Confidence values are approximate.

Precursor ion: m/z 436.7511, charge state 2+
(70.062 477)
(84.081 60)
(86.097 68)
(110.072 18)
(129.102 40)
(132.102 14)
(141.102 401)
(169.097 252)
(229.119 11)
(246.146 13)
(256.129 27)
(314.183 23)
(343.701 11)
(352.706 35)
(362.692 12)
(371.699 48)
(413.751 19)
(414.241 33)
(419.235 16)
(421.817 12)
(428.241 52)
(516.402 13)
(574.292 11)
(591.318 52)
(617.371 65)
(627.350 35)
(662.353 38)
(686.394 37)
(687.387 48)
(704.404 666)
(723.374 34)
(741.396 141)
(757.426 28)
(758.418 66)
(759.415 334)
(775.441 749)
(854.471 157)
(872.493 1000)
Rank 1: PASSRKNL
How sure: 0.99
Alternative assignments: none found
Monoisotopic mass: 871.4876 Da
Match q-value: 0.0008
Source protein: Neuron navigator 2 (NAV2, Q8IVL1)
Organism: Homo sapiens
Observed mass: 871.488 Da
Order not shown by the fragments: S4-K6
Ion assignments: 132.102 y1, 246.146 y2, 617.371 y5, 704.404 y6, 352.706 y6^2+, 775.441 y7, 169.097 b2, 256.129 b3, 627.350 b6, 314.183 b6^2+, 741.396 b7, 229.119 y2-17, 686.394 y6-18, 687.387 y6-17, 343.701 y6-18^2+, 757.426 y7-18, 758.418 y7-17, 362.692 b7-17^2+, 141.102 a2, 428.241 parent-17^2+, 872.493 parent, 84.081 imm(K-17), 86.097 imm(L/I)

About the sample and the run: Taxon: Homo sapiens. The sample: extract: MHC class I immunoprecipitated peptides. The samples were not digested with a protease. The instrument used was orbitrap.